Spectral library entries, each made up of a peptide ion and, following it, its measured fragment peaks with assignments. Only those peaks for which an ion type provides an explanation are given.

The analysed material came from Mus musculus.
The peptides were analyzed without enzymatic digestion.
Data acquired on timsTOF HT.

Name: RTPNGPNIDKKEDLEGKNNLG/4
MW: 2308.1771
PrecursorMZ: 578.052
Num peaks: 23
241.126 8 b2-NH3
303.652 8 b6-NH3²⁺
369.191 9 b7²⁺
417.212 7 y4
469.251 32 b4
483.250 7 b9²⁺
489.256 19 b13³⁺
498.275 9 a5
508.265 11 b5-H2O
509.250 11 b5-NH3
526.274 100 b5
573.550 9 precursor-H2O⁴⁺
595.314 12 y16³⁺
602.321 28 y6
631.665 10 b17³⁺
669.686 18 b18³⁺
707.694 24 b19³⁺
720.346 7 b7-NH3
724.366 9 b13-H2O²⁺
730.373 27 y13²⁺
737.367 18 b7
843.935 28 y15²⁺
854.430 9 b15²⁺
Confidence: 0.99

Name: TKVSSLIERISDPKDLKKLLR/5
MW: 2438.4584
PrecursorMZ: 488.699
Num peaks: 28
230.146 7 b2
288.199 14 y2
311.207 13 b3-H2O
329.217 20 b3
341.180 29 int. DPK
370.916 73 y9³⁺
385.782 34 y6²⁺
401.286 100 y3
443.295 37 y7²⁺
454.262 16 int. PKDL
485.308 7 int. KDLK
498.340 6 y8-H2O²⁺
498.832 12 y8-NH3²⁺
507.343 46 y8²⁺
507.797 7 b9²⁺
507.845 55 y8²⁺ isotope
529.380 77 y4
547.358 13 y9-NH3²⁺
555.870 100 y9²⁺
598.361 7 b6-H2O
608.704 6 y15³⁺
656.363 9 b12-H2O²⁺
657.478 37 y5
665.371 17 b12²⁺
675.411 10 y17³⁺
753.527 7 y6-NH3
770.564 19 y6
885.583 27 y7
Confidence: 0.99